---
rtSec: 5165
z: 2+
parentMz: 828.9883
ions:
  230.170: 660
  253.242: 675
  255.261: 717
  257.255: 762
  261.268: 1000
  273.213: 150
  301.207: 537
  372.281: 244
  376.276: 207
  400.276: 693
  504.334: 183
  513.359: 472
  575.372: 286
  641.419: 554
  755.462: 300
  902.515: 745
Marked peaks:
376.276,y1 +K[+229.1629]
504.334,y2 +Q
575.372,y3 +A
902.515,y6 +PTE
301.207,b1 +[+229.1629]-A
400.276,b2 +V
513.359,b3 +I
641.419,b4 +Q
755.462,b5 +N
273.213,a1
372.281,a2
230.170,cleaved tag
Call: [+229.1629]-AVIQNPTEAQK[+229.1629]
Confidence: 0.99
Mods: a TMT 6/10/11-plex tag on the N-terminus and a TMT 6/10/11-plex tag on K11 | Chemical formula: C67[13C]8H127N17[15N]2O22 | Calculated monoisotopic mass: 1655.9612 Da | Cleavages seen: 8 of 10 | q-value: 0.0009 | Source protein: Peptidase M24 domain-containing protein (MGAL_10B088931, A0A8B6DFV3) | Protein's organism: Mytilus galloprovincialis | Residues whose order the peaks leave open: P6-E8

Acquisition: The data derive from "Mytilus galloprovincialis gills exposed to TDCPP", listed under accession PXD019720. The sample is from Mytilus galloprovincialis. Experimental condition: run type: fraction series; material: gills; mixed conditions: control, solvent control (acetone) and TDCPP 10 µg/L at 7 and 28 days; extract: high pH reversed-phase peptide fraction; fraction: fraction 5. Enzyme used for proteolysis: trypsin. Note that the instrument was LTQ Orbitrap Elite.